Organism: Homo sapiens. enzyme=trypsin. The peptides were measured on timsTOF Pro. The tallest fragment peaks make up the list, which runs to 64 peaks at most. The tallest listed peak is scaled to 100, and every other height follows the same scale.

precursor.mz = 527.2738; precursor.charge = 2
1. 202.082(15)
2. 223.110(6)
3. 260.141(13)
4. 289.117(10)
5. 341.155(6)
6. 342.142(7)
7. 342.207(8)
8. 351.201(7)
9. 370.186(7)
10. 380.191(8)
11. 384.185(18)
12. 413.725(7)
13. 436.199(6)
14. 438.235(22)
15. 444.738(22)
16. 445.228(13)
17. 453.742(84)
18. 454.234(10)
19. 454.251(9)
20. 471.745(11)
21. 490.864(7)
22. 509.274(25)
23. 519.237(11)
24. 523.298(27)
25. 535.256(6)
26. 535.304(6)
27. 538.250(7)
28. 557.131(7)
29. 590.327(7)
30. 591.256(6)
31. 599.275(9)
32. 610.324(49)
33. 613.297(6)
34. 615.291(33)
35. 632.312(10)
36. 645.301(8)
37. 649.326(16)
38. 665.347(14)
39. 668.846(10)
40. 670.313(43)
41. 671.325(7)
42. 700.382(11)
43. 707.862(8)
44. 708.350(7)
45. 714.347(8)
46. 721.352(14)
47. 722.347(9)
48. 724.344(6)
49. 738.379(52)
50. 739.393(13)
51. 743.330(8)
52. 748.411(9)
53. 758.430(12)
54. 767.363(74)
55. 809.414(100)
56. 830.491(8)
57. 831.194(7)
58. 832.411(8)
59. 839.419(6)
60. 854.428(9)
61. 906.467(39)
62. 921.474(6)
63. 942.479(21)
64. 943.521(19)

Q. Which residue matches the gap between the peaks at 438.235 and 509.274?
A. They sit 71.039 apart, and that matches alanine (A) (residue mass 71.037).

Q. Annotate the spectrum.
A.
351.201 y(3)
438.235 y(4)
444.738 y(9)-H2O(2+)
445.228 y(9)-NH3(2+)
453.742 y(9)(2+)
509.274 y(5)
599.275 b(6)-NH3
610.324 y(6)
721.352 y(7)-NH3
738.379 y(7)
743.330 b(8)-NH3
809.414 y(8)
906.467 y(9)

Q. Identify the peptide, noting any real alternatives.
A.
1. FPAQTASGFK	confident

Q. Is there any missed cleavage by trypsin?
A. None were missed.

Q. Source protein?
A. BAR/IMD domain-containing adapter protein 2 (BAIAP2, Q9UQB8), residues 478 to 487.

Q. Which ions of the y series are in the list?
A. y3, y4, y5, y6, y7, y8 and y9.